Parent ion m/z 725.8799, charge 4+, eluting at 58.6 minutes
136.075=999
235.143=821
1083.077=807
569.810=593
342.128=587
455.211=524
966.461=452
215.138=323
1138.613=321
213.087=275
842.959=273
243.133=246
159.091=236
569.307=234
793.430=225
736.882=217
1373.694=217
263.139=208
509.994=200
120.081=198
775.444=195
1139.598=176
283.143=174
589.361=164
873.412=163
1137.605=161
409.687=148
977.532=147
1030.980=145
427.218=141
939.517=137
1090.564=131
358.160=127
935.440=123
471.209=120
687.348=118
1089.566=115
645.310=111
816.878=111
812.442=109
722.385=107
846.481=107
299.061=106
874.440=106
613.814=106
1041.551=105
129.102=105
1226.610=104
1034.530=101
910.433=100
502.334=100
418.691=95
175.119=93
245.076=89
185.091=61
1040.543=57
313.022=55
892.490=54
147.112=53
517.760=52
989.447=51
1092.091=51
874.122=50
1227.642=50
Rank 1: VYPDELPNTSVVIVFHNEAWSTLLR at M+1 (confidence 0.90)
PTMs: none
Monoisotopic mass: 2898.4916 Da
Protein: Polypeptide N-acetylgalactosaminyltransferase 13 (GALNT13, Q8IUC8)
Residues: 109-133
Precursor neutral mass: 2899.490 Da (M+1 peak)
Residues the ladder does not order: V1-Y2, P3-L6, P7-S10, N17-E18, T22-L24
Assigned peaks: y(1) +R (175.119); y(4) +TLL (502.334); y(5) +S (589.361); y(6) +W (775.444); y(7) +A (846.481); y(9) +NE (1089.566); y(10) +H (1226.610); y(10)^2+ (613.814); y(11) +F (1373.694); y(11)^2+ (687.348); y(12)^2+ +V (736.882); y(13)^2+ +I (793.430); y(14)^2+ +V (842.959); y(15)^2+ +V (892.490); y(19)^2+ (1092.091); b(2) +VY (263.139); y(17)-18^2+ (977.532); y(19)-18^2+ (1083.077); b(8)-18 (910.433); a(2) (235.143); internal PD-28 (185.091); internal PD (213.087); internal TL (215.138); internal EL (243.133); internal DE (245.076); internal PDE (342.128); internal DEL (358.160); internal PDEL (455.211); F immonium (120.081); Y immonium (136.075); W immonium (159.091); y(9) M+1 (1090.564)

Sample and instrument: Source organism: Homo sapiens. Enzyme: trypsin. Precursor fragmentation: HCD.